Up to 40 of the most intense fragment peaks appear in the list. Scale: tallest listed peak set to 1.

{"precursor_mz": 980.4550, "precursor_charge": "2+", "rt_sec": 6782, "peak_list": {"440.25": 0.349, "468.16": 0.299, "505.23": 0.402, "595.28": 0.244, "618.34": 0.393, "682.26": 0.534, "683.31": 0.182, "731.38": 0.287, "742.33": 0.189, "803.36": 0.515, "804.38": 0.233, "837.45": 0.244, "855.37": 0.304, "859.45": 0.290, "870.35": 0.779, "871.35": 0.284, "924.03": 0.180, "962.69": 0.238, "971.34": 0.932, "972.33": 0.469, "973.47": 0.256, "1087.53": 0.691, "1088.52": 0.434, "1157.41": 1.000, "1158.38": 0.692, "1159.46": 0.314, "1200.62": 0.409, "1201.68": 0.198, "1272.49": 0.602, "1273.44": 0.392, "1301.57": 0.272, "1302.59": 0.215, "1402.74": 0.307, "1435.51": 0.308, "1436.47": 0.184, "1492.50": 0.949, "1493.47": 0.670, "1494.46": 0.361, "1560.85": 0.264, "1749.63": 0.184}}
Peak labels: 440.25 (a5+) | 468.16 (b5+) | 595.28 (y4+) | 682.26 (y5+) | 683.31 (y5+ M+1) | 803.36 (b8+) | 804.38 (b8+ M+1) | 870.35 (y7+) | 871.35 (y7+ M+1) | 924.03 (y16++) | 1157.41 (y9+) | 1158.38 (y9+ M+1) | 1272.49 (y10+) | 1273.44 (y10+ M+1) | 1435.51 (y11+) | 1436.47 (y11+ M+1) | 1492.50 (y12+) | 1493.47 (y12+ M+1) | 1749.63 (y15+)
Interpretation: LPTGVGYDWTGMSYQER
Match confidence: 99%
Mods: none; Molecular formula: C87H126N22O28S; Calculated mass: 1958.8833 Da; Precursor error: +6.2 ppm; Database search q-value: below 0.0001; Protein: Multidrug efflux pump subunit AcrB (acrB, P31224); Location: 851-867; Protein's organism: Escherichia coli; Observed mass: 1958.895 Da; Residues whose order the peaks leave open: T3-V5, W9-T10, G11-M12, Y14-R17

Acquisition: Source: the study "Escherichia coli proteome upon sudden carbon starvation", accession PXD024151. The sample originates from Escherichia coli. Experimental condition: material: cells. Enzyme: trypsin. Acquisition details: instrument LTQ Orbitrap Elite, fragmentation CID. Expect fragment mass errors of up to 0.5 m/z.